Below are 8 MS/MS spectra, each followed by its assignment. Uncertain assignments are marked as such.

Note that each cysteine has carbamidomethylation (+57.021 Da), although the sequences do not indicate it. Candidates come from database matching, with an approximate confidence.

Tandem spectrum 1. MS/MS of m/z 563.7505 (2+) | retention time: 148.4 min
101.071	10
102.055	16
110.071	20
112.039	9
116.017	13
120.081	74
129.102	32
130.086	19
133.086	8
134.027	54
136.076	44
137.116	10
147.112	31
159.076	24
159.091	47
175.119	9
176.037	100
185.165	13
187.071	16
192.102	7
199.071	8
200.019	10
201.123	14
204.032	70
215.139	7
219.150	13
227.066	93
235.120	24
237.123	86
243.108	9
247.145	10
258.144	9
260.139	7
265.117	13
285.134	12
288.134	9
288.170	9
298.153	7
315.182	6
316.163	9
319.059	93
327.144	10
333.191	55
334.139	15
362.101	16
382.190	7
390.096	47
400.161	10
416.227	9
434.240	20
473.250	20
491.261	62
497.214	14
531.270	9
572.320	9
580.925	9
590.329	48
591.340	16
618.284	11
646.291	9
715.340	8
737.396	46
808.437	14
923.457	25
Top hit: (carb)-CDAFVGTWK (confidence 90%)
Chemical formula: C50H71N13O15S | Calculated monoisotopic mass: 1125.4913 Da
What each peak is: immonium F (120.081), y4 (491.261), y2 (333.191), y5 (590.329), immonium W (159.091), y6 (737.396), y1-H2O (129.102), y1 (147.112), y8 (923.457), y4-H2O (473.250), y3 (434.240), y1-NH3 (130.086), int. DAF (334.139), y7 (808.437), y3-H2O (416.227), y5-H2O (572.320), y2-NH3 (316.163), int. VGT (258.144), y2-H2O (315.182)

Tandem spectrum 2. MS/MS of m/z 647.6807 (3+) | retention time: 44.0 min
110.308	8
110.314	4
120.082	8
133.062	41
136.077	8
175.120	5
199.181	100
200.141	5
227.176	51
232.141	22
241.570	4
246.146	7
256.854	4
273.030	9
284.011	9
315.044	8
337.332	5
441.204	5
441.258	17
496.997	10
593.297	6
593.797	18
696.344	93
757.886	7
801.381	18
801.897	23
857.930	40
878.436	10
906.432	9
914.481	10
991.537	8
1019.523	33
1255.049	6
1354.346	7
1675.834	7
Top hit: ILLSTLDAFRDPTHEGR (confidence 90%)
Chemical formula: C85H137N25O27 | Calculated monoisotopic mass: 1940.0116 Da
What each peak is: a2 (199.181), y6 (696.344), b2 (227.176), y15++ (857.930), y2 (232.141), y14++ (801.381), y16++ (914.481), immonium F (120.082), y10++ (593.297), y1 (175.120)

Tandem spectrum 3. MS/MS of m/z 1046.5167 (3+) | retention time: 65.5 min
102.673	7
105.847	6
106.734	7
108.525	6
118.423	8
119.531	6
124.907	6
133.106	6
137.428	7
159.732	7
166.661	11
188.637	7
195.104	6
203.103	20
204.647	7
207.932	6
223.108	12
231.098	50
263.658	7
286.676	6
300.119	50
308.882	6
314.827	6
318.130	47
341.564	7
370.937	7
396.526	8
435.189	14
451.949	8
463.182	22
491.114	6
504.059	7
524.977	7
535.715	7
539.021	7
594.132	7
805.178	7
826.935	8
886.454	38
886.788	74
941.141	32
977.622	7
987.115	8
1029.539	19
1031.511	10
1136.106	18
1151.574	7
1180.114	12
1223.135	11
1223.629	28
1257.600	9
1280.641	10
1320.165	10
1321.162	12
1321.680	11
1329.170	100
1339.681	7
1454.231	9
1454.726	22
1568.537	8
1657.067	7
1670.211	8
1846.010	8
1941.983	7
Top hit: TESYPDSSTLVIDIAERDDSGVYHINLK (confidence 90%)
Chemical formula: C136H213N35O50 | Calculated monoisotopic mass: 3136.5201 Da
What each peak is: y24++ (1329.170), b2 (231.098), b3-H2O (300.119), b3 (318.130), y22++ M+1 (1223.629), y26++ M+1 (1454.726), b4-H2O (463.182), a2 (203.103), y20++ (1136.106), y22++ (1223.135), y24-H2O++ (1320.165), y23++ (1280.641), b23++ (1257.600), y26++ (1454.231)

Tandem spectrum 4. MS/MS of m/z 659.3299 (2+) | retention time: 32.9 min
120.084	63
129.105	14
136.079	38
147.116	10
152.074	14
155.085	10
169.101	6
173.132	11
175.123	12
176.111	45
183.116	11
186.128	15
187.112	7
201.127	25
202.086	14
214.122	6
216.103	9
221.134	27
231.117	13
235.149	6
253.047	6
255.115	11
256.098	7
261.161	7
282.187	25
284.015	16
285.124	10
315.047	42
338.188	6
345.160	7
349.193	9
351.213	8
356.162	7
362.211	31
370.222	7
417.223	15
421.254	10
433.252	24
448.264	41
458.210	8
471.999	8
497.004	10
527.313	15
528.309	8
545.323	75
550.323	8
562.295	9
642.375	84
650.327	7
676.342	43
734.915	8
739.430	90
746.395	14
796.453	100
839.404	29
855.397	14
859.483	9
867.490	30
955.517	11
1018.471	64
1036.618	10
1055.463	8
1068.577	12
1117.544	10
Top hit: FTNSAGPPPPGFK isolated at M+1 (confidence 45%) / FTN(deam)SAGPPPPGFK (confidence 15%)
What each peak is for the first candidate: immonium F (120.084), b2-H2O (231.117), b3-H2O (345.160), prec-NH3++ (650.327)

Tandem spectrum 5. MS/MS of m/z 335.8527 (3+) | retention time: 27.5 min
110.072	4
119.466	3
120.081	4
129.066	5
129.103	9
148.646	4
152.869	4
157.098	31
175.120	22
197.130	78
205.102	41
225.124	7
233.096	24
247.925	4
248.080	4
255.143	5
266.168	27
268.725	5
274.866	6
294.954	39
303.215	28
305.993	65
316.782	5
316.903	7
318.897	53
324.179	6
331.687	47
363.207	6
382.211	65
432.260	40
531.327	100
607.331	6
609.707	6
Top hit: ELTMVEKR (confidence 70%) / Q(deam)LTMVEKR (confidence 20%)
What each peak is for the first candidate: y4 (531.327), y6++ (382.211), y5++ (331.687), int. TM-CO (205.102), y3 (432.260), y2 (303.215), y4++ (266.168), int. TM (233.096), y1 (175.120), b2-H2O (225.124), y6+++ (255.143)

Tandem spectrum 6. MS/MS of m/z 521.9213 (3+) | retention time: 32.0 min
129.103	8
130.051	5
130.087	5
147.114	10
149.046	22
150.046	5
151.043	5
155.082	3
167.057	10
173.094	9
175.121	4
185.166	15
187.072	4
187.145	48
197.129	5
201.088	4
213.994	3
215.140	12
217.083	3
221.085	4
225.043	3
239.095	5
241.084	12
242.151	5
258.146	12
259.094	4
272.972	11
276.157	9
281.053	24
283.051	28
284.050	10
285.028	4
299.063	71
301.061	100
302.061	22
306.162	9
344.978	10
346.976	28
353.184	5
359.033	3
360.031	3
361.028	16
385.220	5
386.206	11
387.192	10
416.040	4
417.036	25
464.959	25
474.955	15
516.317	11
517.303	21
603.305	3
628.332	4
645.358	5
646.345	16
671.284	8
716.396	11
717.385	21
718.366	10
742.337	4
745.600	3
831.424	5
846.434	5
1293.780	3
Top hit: TLGTSEEEAELQQ(deam)K (confidence 98%)
Chemical formula: C64H106N16O29 | Calculated monoisotopic mass: 1562.7312 Da
What each peak is: a2 (187.145), y6 (717.385), y4 (517.303), y5 (646.345), b2 (215.140), y2-H2O (258.146), y3-H2O (386.206), y3-NH3 (387.192), y1 (147.114), y2 (276.157), y1-H2O (129.103), y7 (846.434), b2-H2O (197.129), y1-NH3 (130.087), y5-H2O (628.332)

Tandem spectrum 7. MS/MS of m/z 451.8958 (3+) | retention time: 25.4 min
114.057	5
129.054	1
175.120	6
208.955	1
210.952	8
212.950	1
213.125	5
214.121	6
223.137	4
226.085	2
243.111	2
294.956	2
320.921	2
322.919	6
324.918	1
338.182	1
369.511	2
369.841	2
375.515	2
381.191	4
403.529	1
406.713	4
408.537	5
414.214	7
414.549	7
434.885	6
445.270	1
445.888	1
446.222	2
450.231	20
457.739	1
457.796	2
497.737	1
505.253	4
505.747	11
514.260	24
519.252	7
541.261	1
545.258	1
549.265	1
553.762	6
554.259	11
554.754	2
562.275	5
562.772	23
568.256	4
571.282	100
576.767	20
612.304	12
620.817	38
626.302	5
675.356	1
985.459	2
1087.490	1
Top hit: (ac)-AVNQSHTENRR (confidence 99%)
Chemical formula: C53H88N22O20 | Calculated monoisotopic mass: 1352.6545 Da
What each peak is: y9++ (571.282), y10++ (620.817), y8++ (514.260), y9-NH3++ (562.772), y7++ (450.231), y10-NH3++ (612.304), y8-NH3++ (505.747), y10+++ M+1 (414.549), y10+++ (414.214), int. VN (214.121), y1 (175.120), b2 (213.125), b1 (114.057), y9-H2O++ (562.275), y9+++ (381.191), y8-H2O++ (505.253), y6++ (406.713), y3++ (223.137), prec-NH3+++ (446.222), int. NQ (243.111), y3 (445.270), y5++ (338.182), prec-H2O+++ (445.888), y5 (675.356)

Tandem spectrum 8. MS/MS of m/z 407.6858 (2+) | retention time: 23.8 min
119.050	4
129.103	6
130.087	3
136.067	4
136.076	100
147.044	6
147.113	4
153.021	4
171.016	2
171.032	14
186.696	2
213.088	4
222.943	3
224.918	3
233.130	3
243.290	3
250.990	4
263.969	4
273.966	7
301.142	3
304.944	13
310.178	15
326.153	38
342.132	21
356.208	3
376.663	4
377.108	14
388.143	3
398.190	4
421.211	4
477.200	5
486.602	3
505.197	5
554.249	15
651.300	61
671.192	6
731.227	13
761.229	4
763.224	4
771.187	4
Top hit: YPDEYK (confidence 90%)
Chemical formula: C38H51N7O13 | Calculated monoisotopic mass: 813.3545 Da
What each peak is: immonium Y (136.076), y5 (651.300), y5++ (326.153), int. PDE (342.132), y2 (310.178), y4 (554.249), y1-H2O (129.103), a4 (477.200), b4 (505.197), y3-H2O (421.211), int. PD (213.088), y1 (147.113), y1-NH3 (130.087), a2 (233.130)

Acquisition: Organism of origin: Homo sapiens. Peptides were produced with trypsin as the protease. Precursor fragmentation: HCD.